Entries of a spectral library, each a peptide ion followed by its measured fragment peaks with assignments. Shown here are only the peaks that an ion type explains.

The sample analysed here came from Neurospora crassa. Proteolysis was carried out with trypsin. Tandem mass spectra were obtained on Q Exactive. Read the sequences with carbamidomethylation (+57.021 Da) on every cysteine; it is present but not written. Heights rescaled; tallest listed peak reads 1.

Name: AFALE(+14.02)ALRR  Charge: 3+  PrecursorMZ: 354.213
mz 120.081 intensity 1.000 <immonium F>
mz 191.118 intensity 0.380 <a2>
mz 421.765 intensity 0.338 <y7 2+>
mz 175.119 intensity 0.244 <y1>
mz 157.134 intensity 0.208 <int. AL-CO>
mz 641.372 intensity 0.136 <y5-NH3>
mz 386.245 intensity 0.134 <y6 2+>
mz 219.114 intensity 0.120 <b2>
mz 498.316 intensity 0.092 <y4-NH3>
mz 329.704 intensity 0.075 <y5 2+>
mz 495.297 intensity 0.073 <y8 2+>
mz 112.087 intensity 0.071 <immonium R-NH3>
mz 185.129 intensity 0.049 <int. AL>
mz 229.155 intensity 0.044 <int. LE(+14.02)-CO>
mz 515.342 intensity 0.043 <y4>
mz 328.188 intensity 0.037 <int. ALE(+14.02)>
mz 314.193 intensity 0.031 <y2-NH3>
mz 158.092 intensity 0.028 <y1-NH3>
mz 658.393 intensity 0.025 <y5>
mz 257.151 intensity 0.017 <int. LE(+14.02)>
mz 427.278 intensity 0.017 <y3-NH3>
mz 754.457 intensity 0.016 <y6-NH3>
mz 484.289 intensity 0.015 <int. E(+14.02)ALR>
mz 399.222 intensity 0.014 <int. ALE(+14.02)A>
Assignment confidence: fairly high